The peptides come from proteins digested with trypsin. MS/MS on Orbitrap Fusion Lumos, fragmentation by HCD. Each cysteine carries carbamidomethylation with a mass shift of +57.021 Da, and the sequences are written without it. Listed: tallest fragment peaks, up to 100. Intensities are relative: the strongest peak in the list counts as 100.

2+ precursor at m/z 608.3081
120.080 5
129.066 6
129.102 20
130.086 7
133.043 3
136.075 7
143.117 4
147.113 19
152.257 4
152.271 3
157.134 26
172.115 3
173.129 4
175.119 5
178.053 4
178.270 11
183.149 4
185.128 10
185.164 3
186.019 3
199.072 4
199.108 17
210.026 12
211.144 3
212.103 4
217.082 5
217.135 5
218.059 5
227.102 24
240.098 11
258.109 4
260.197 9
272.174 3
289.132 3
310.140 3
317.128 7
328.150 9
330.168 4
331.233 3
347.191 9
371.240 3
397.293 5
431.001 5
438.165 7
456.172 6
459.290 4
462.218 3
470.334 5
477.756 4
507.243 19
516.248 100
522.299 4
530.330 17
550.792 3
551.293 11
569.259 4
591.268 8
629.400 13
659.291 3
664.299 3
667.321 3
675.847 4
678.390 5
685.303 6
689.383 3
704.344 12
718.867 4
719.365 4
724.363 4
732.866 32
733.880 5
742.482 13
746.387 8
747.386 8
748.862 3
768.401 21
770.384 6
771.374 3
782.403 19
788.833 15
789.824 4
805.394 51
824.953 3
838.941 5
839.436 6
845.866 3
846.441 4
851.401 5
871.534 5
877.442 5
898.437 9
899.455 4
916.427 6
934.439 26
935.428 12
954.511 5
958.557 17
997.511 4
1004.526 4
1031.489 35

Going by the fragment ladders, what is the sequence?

The precursor's neutral mass is 1214.602 Da, given m/z 608.3081 and charge 2+.

The y series is read from the C-terminus and starts from water plus a proton (19.018):
y1 147.113: +128.095 = K
y3 347.191: +200.078 = a mass that would fit A + E
y4 462.218: +115.027 = D
y5 591.268: +129.050 = E
y6 704.344: +113.076 = L/I
y7 805.394: +101.050 = T
y8 934.439: +129.045 = E
y9 1031.489: +97.050 = P
The gap from the last y ion to the whole peptide (MH+) is 184.12, which corresponds to a mass that would fit A + L/I

Result: [gap 184.12]PETLED[gap 200.078]K, incomplete where a mass is shown. Any L could be I.

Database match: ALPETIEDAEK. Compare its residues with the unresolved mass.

Gap 184.12 -> AL (184.121)
Gap 200.078 -> AE (200.080)
Peptide mass: 1214.603 Da (calculated).

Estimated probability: 99%
Assigned peaks:
mz,ion
129.102,y1-18
130.086,y1-17
147.113,y1
157.134,a2
185.128,b2
310.140,int. PET-18
328.150,int. PET
330.168,y3-17
347.191,y3
462.218,y4
507.243,y9-18^2
516.248,y9^2
591.268,y5
685.303,int. PETIED
704.344,y6
805.394,y7
916.427,y8-18
934.439,y8
1031.489,y9
Probable co-eluting peptide: EQSELVAQALK (2+), giving b2 258.109, y2 260.197, y3 331.233, y4 459.290, y5 530.330, y6 629.400, y7 742.482, y9 958.557